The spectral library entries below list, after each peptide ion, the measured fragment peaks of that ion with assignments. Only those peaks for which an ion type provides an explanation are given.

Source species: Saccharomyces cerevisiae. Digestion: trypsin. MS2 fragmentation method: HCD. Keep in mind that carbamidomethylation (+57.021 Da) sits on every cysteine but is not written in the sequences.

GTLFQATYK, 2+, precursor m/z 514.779
84.0450 | 40 (Imm-Q-NH3)
84.0814 | 69 (Imm-K-NH3)
86.0970 | 999 (Imm-L/I)
101.0717 | 36 (Imm-Q)
120.0817 | 135 (Imm-F)
129.1033 | 99 (y(1)-H2O)
130.0873 | 57 (y(1)-NH3)
131.0826 | 228 (a(2))
136.0768 | 110 (Imm-Y)
141.0670 | 47 (b(2)-H2O)
147.1141 | 136 (y(1))
159.0779 | 168 (b(2))
187.1461 | 49 (internal TL-CO)
215.1411 | 49 (internal TL)
233.1671 | 107 (internal LF-CO)
254.1526 | 187 (b(3)-H2O)
261.1613 | 33 (internal LF)
276.1373 | 54 (internal FQ)
310.1795 | 105 (y(2))
411.2284 | 94 (y(3))
464.2556 | 26 (y(4)-H2O)
482.2663 | 130 (y(4))
592.3154 | 42 (y(5)-H2O)
593.2997 | 77 (y(5)-NH3)
610.3260 | 175 (y(5))
757.3957 | 348 (y(6))
870.4802 | 107 (y(7))
Estimated confidence: near certain, 99%

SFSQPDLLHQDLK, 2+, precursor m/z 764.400
101.0716 | 96 (Imm-Q)
110.0720 | 64 (Imm-H)
120.0817 | 130 (Imm-F)
129.1033 | 198 (y(1)-H2O)
130.0872 | 92 (y(1)-NH3)
147.1141 | 196 (y(1))
198.0894 | 61 (internal SQ-H2O)
207.1150 | 750 (a(2))
216.1000 | 227 (internal SQ)
226.1211 | 56 (internal QP)
235.1100 | 596 (b(2))
244.0953 | 133 (internal QD)
260.1995 | 233 (y(2))
304.1324 | 93 (b(3)-H2O)
322.1436 | 113 (b(3))
432.1931 | 61 (b(4)-H2O)
503.2881 | 89 (y(4))
539.8043 | 173 (y(9)²⁺)
595.3243 | 124 (y(10)-NH3²⁺)
640.3488 | 243 (y(5))
753.4335 | 102 (y(6))
866.5182 | 110 (y(7))
1078.5999 | 999 (y(9))
1189.6324 | 57 (y(10)-NH3)
1293.6927 | 102 (y(11))
Estimated confidence: near certain, 98%